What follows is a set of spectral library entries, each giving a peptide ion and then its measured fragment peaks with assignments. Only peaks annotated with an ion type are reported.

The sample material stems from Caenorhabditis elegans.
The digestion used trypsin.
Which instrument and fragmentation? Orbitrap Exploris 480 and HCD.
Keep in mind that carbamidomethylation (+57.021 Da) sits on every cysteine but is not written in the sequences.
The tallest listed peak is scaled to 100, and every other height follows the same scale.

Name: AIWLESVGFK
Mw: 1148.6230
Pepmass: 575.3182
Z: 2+
data:
- [120.08, 15, "immonium F"]
- [129.10, 12, "y1-H2O"]
- [130.09, 6, "y1-NH3"]
- [147.11, 9, "y1"]
- [157.13, 100, "a2"]
- [159.09, 67, "immonium W"]
- [185.13, 23, "b2"]
- [272.17, 21, "int(IW-CO)"]
- [300.17, 6, "int(IW)"]
- [351.20, 15, "y3"]
- [371.20, 7, "b3"]
- [450.27, 7, "y4"]
- [474.74, 22, "y8-NH3^2"]
- [537.30, 13, "y5"]
- [648.33, 9, "y6-H2O"]
- [666.34, 47, "y6"]
- [779.42, 42, "y7"]
- [965.51, 51, "y8"]
How sure: very high

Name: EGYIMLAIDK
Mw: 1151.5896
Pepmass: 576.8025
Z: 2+
data:
- [129.10, 8, "y1-H2O"]
- [130.09, 7, "y1-NH3"]
- [136.07, 92, "immonium Y"]
- [147.11, 14, "y1"]
- [157.13, 3, "int(LA-CO)"]
- [159.08, 5, "a2"]
- [169.06, 14, "b2-H2O"]
- [185.13, 3, "int(LA)"]
- [187.07, 18, "b2"]
- [217.14, 9, "int(IM-CO)"]
- [229.12, 2, "int(ID)"]
- [244.13, 3, "y2-H2O"]
- [245.13, 11, "int(IM)"]
- [249.16, 20, "int(YI-CO)"]
- [262.14, 34, "y2"]
- [277.15, 5, "int(YI)"]
- [298.21, 2, "int(LAI)"]
- [300.15, 3, "int(AID)"]
- [316.17, 19, "int(MLA)"]
- [322.14, 3, "a3"]
- [332.12, 8, "b3-H2O"]
- [334.18, 2, "int(GYI)"]
- [350.13, 15, "b3"]
- [358.21, 4, "int(IML)"]
- [375.22, 19, "y3"]
- [408.19, 2, "int(YIM)"]
- [413.24, 3, "int(LAID)"]
- [429.25, 10, "int(IMLA)"]
- [445.21, 23, "b4-H2O"]
- [446.26, 32, "y4"]
- [463.22, 2, "b4"]
- [559.34, 49, "y5"]
- [689.33, 3, "b6-H2O"]
- [690.38, 100, "y6"]
- [803.47, 36, "y7"]
- [966.53, 7, "y8"]
- [1023.55, 5, "y9"]
How sure: very high